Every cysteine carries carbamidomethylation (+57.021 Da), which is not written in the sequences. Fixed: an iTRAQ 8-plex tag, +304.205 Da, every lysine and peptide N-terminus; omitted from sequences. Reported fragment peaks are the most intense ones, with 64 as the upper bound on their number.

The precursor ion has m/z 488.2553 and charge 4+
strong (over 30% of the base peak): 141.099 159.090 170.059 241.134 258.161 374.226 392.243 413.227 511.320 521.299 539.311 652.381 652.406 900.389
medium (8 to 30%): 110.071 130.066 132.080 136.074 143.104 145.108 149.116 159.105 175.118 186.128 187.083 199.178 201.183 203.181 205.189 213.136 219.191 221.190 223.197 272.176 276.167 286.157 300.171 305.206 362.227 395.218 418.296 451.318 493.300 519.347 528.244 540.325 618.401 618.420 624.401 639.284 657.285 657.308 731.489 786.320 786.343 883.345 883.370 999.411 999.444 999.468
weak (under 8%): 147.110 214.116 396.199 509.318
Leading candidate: SFLIWVNEEDHTR [0.99]
Chemical formula: C81[13C]7H132N23[15N]O26
Calculated mass: 1948.9950 Da
Precursor mass error: -1.5 ppm
Bond coverage: 11 of 12
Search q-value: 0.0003
Order taken from the database: I4-W5
Explained peaks: [(159.090, "imm W"), (539.311, "b(2)"), (392.243, "b(1)"), (900.389, "y(7)"), (413.227, "y(3)"), (652.406, "b(3)"), (258.161, "y(2)-18"), (521.299, "b(2)-18"), (511.320, "a(2)"), (624.401, "a(3)"), (175.118, "y(1)"), (110.071, "imm H"), (999.444, "y(8)"), (528.244, "y(4)"), (276.167, "y(2)"), (786.343, "y(6)"), (657.285, "y(5)"), (300.171, "internal IW"), (272.176, "internal IW-28"), (883.345, "y(7)-17"), (639.284, "y(5)-18"), (395.218, "y(3)-18"), (396.199, "y(3)-17"), (214.116, "internal VN")]

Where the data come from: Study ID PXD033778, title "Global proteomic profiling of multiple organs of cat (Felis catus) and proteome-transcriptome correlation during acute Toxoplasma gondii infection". Biological source: Felis catus. The proteins had been digested by trypsin. The mass spectrometer used for acquisition was TripleTOF 5600.